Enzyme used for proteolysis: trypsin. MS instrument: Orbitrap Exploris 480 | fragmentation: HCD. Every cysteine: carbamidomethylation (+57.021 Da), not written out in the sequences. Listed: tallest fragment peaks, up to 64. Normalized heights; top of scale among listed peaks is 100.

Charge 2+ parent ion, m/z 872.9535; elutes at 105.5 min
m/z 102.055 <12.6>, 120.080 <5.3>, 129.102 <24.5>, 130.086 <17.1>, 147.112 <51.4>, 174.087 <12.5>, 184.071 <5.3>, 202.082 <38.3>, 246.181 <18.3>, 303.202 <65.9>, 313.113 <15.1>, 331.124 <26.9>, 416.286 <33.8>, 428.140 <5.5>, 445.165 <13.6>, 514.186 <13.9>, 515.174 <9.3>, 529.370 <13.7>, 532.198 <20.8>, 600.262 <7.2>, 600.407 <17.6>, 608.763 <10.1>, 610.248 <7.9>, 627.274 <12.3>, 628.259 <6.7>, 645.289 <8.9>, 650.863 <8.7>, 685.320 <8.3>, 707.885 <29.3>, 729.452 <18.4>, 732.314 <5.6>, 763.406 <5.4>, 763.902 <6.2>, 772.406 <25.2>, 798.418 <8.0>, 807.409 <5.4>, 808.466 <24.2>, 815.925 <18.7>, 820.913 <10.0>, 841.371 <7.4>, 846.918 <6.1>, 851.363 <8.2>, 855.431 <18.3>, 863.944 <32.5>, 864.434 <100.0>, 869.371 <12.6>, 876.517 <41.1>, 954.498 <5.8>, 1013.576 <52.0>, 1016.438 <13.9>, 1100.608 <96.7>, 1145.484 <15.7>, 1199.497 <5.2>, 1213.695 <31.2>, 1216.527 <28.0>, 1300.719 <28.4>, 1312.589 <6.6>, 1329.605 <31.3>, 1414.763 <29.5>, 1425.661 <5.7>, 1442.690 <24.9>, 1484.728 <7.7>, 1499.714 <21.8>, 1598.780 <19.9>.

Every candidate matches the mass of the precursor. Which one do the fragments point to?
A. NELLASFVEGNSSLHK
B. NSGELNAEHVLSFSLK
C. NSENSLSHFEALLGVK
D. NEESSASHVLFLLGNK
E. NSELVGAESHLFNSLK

It is C, NSENSLSHFEALLGVK. Matched b and y ion counts: 3 for A, 5 for B, 32 for C, 4 for D and 8 for E.

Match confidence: 90%
Fragment annotation: precursor-NH3++ (864.434); y10 (1100.608); y3 (303.202); y9 (1013.576); y1 (147.112); y8 (876.517); b2 (202.082); y4 (416.286); precursor-H2O++ (863.944); b12 (1329.605); y11 (1213.695); y13 (1414.763); y13++ (707.885); y12 (1300.719); b11 (1216.527); b3 (331.124); y14++ (772.406); b13 (1442.690); y1-H2O (129.102); b14 (1499.714); b5 (532.198); b15 (1598.780); y15++ (815.925); y7 (729.452); y2 (246.181); y6 (600.407); y1-NH3 (130.086); b10 (1145.484); b3-H2O (313.113); b5-H2O (514.186); b9 (1016.438); y5 (529.370); b4 (445.165); b8 (869.371); immonium E (102.055); a2 (174.087); b6-H2O (627.274); b11++ (608.763); b5-NH3 (515.174); b6 (645.289); y12++ (650.863); b8-H2O (851.363); b6-NH3 (628.259); b12-NH3 (1312.589); y14-NH3++ (763.902); b13-NH3 (1425.661); b7 (732.314); b4-NH3 (428.140); y14-H2O++ (763.406); y15-NH3++ (807.409); b2-H2O (184.071); immonium F (120.080); b11-NH3 (1199.497)